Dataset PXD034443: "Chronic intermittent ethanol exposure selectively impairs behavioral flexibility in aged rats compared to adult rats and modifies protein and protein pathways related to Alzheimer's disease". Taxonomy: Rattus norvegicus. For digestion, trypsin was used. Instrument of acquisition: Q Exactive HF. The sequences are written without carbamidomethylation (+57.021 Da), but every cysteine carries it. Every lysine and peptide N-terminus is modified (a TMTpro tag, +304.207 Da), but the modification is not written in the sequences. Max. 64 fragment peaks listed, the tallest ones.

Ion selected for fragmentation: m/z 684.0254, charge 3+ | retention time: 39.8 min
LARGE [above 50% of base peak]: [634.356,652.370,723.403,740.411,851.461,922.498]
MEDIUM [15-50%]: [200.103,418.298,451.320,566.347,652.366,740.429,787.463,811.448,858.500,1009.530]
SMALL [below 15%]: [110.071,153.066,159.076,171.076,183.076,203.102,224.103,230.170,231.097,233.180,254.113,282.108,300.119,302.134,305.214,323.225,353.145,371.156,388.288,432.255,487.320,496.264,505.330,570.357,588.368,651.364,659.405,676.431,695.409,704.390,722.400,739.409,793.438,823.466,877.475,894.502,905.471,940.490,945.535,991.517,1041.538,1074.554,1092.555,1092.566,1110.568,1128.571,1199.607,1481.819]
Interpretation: LSM(+15.99)AQASTEASSDK
Conf.: 99%
Elemental formula: C72[13C]14H146N18[15N]4O32S
Calculated mass: 2049.0545 Da
Precursor error: -0.1 ppm
Share of listed intensity explained: 74%
Bond coverage: 12 of 13
From protein: Protein-arginine deiminase type-2 (Padi2, P20717)
Stretches of unproven order: none
Peak labels: 159.08 is internal-AS | 200.10 is internal-AQ | 203.10 is internal-TE-CO | 231.10 is internal-TE | 302.13 is internal-TEA | 305.21 is whole tag | 418.30 is b1 | 451.32 is y1 | 487.32 is b2-H2O | 505.33 is b2 | 566.35 is y2 | 588.37 is b3-CH4SO | 634.36 is b3-H2O | 652.37 is b3 | 659.41 is b4-CH4SO | 695.41 is a4 | 722.40 is y4-H2O | 723.40 is b4 | 740.41 is y4 | 787.46 is b5-CH4SO | 793.44 is y5-H2O | 811.45 is y5 | 823.47 is a5 | 851.46 is b5 | 858.50 is b6-CH4SO | 894.50 is a6 | 905.47 is b6-NH3 | 922.50 is b6 | 940.49 is y6 | 945.54 is b7-CH4SO | 991.52 is b7-H2O | 1009.53 is b7 | 1041.54 is y7 | 1092.57 is b8-H2O | 1110.57 is b8 | 1128.57 is y8 | 1199.61 is y9